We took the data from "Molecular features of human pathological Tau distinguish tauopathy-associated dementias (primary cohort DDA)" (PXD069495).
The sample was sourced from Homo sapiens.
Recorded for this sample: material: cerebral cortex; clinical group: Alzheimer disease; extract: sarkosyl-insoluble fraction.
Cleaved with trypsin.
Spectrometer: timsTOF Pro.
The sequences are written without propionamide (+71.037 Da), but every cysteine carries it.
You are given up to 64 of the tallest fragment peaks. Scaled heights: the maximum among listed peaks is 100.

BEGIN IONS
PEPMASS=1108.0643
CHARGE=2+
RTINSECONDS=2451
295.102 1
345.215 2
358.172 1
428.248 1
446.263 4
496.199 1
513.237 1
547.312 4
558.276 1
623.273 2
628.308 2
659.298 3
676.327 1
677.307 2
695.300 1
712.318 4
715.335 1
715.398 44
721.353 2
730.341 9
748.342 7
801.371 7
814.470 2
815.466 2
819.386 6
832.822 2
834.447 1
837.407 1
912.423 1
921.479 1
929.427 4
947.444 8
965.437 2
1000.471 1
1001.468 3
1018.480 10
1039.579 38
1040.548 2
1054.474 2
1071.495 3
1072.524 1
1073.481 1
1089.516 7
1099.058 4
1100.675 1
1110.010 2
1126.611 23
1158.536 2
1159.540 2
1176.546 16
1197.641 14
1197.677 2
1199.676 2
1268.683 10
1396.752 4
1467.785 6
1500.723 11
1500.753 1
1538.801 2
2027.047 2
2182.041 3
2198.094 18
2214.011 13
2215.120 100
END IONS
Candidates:
- STSVSSQAAQAASPQVPATTTPK | 99%
Molecular formula: C92H155N27O36 | Intensity explained: 82% | Residues the ladder does not order: S1-T2, S3-Q7, P14-Q15, P17-A18, T21-K23
Fragment ions:
y3 345.22
int. SQAA 358.17
y4-H2O 428.25
y4 446.26
y5 547.31
b7-H2O 659.30
b7 677.31
y7 715.40
b8-H2O 730.34
b8 748.34
b9-H2O 801.37
y8 814.47
b9 819.39
b10-H2O 929.43
b10 947.44
b11-H2O 1000.47
b11-NH3 1001.47
b11 1018.48
y10 1039.58
b12-H2O 1071.50
b12 1089.52
precursor-H2O 2+ 1099.06
y11 1126.61
b13-H2O 1158.54
b13-NH3 1159.54
b13 1176.55
y12 1197.64
y13 1268.68
y14 1396.75
y15 1467.79
b16 1500.72
y16 1538.80
y21 2027.05
precursor 2215.12